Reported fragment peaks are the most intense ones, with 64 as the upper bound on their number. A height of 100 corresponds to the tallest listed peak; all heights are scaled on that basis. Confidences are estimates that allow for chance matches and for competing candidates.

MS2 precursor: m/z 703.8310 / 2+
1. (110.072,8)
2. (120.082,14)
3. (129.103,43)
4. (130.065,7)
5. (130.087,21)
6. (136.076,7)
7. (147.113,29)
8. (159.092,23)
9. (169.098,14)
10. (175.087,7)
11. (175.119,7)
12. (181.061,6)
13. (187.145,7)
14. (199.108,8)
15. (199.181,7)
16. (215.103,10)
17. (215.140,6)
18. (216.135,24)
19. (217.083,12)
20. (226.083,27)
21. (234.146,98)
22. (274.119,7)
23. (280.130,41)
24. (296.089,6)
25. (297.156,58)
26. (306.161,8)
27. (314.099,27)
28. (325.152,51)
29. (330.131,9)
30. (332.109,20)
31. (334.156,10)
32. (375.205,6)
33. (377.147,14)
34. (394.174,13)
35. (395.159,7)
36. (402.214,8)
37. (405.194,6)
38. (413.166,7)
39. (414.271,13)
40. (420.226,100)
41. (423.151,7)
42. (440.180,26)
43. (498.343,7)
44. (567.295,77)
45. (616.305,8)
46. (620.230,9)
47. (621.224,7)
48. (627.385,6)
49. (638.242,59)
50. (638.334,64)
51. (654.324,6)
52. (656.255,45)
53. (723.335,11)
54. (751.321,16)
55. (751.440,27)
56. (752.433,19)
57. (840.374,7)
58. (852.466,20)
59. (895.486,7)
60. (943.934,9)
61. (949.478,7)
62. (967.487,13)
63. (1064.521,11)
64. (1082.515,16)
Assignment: [Gln->pyro-Glu]-QNVDDTLAFWSK, probability 90%
Mods: cyclisation to pyroglutamate on the N-terminus
Chemical formula: C64H91N15O21
Share of listed intensity explained: 75%
Protein match: Vitamin K-dependent protein C (PROC, P04070)
Species: Homo sapiens
Precursor neutral mass: 1405.647 Da
Explained peaks: 147.113 -> y1, 234.146 -> y2, 420.226 -> y3, 567.295 -> y4, 638.334 -> y5, 852.466 -> y7, 967.487 -> y8, 1082.515 -> y9, 226.083 -> b2, 325.152 -> b3, 440.180 -> b4, 656.255 -> b6, 840.374 -> b8, 129.103 -> y1-H2O, 130.087 -> y1-NH3, 216.135 -> y2-H2O, 402.214 -> y3-H2O, 949.478 -> y8-H2O, 423.151 -> b4-NH3, 638.242 -> b6-H2O, 297.156 -> a3, 187.145 -> int TL-CO, 215.103 -> int VD, 215.140 -> int TL, 217.083 -> int DT, 274.119 -> int WS, 306.161 -> int FW-CO, 314.099 -> int DDT-H2O, 330.131 -> int VDD, 332.109 -> int DDT, 334.156 -> int FW, 405.194 -> int AFW, 120.082 -> immonium F, 159.092 -> immonium W

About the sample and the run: The sample material stems from Homo sapiens. Peptide fragmentation: HCD.